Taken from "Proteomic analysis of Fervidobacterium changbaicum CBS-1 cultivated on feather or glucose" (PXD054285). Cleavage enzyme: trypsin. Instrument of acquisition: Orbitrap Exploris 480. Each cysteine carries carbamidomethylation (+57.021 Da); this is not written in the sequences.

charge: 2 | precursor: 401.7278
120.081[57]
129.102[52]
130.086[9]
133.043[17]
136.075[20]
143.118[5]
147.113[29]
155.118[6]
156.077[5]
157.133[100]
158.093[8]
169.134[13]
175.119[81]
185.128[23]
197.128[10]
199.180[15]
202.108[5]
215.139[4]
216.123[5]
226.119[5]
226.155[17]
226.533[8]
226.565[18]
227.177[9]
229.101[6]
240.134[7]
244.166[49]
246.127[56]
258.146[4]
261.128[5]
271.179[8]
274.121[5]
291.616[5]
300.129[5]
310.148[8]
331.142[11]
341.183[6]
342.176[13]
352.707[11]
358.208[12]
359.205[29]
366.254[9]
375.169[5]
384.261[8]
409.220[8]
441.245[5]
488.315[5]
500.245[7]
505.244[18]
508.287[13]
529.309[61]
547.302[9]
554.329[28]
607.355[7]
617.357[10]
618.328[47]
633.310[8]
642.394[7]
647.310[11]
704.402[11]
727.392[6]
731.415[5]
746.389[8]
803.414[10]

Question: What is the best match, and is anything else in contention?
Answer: ALLM[Oxidation]NPK
Match confidence: 99%

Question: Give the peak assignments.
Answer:
157.133 a2
129.102 y1-H2O
244.166 y2
618.328 y5
147.113 y1
554.329 y5-CH4SO
185.128 b2
505.244 y4
226.155 y2-H2O
358.208 y3
130.086 y1-NH3
341.183 y3-NH3
731.415 y6
441.245 y4-CH4SO
375.169 internal LM[Oxidation]N